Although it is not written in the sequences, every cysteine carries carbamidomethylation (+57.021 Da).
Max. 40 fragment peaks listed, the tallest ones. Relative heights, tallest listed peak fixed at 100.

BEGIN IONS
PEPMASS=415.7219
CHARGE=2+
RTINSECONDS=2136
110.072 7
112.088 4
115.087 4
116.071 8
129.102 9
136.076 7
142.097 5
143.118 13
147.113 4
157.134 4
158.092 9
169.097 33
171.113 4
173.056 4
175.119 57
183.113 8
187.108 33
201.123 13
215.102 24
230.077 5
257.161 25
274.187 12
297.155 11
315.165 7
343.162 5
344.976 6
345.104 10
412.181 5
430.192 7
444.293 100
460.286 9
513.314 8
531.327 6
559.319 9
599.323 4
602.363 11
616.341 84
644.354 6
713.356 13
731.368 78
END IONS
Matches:
- VDGDGIVR, 0.99
Modifications: none
Elemental formula: C34H59N11O13
Calculated mass: 829.4294 Da
Mass error: -0.2 ppm
Explained intensity: 73%
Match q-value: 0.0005
Source protein: Photosystem II CP47 reaction center protein (psbB, P56777)
Location: 371-378
Taxon: Arabidopsis thaliana
Neutral mass: 829.429 Da
Fragment matches:
- imm(R-17), 112.088
- GI-28 internal, 143.118
- y1-17, 158.092
- GI internal, 171.113
- DG internal, 173.056
- y1, 175.119
- a2, 187.108
- b2, 215.102
- GDG internal, 230.077
- y2-17, 257.161
- y2, 274.187
- GDGI internal, 343.162
- DGDG internal, 345.104
- y4, 444.293
- y5, 559.319
- y6, 616.341
- y7-18, 713.356
- y7, 731.368

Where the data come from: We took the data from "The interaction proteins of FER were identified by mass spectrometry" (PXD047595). Organism of origin: Arabidopsis thaliana. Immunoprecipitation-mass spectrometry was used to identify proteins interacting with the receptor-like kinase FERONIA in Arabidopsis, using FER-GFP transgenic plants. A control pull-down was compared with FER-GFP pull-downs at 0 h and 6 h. The sample: genotype: FER-GFP transgenic; treatment: FER-GFP pull-down. Protease for the digest: trypsin. Peptides were fragmented with HCD and the spectra were recorded on Q Exactive Plus.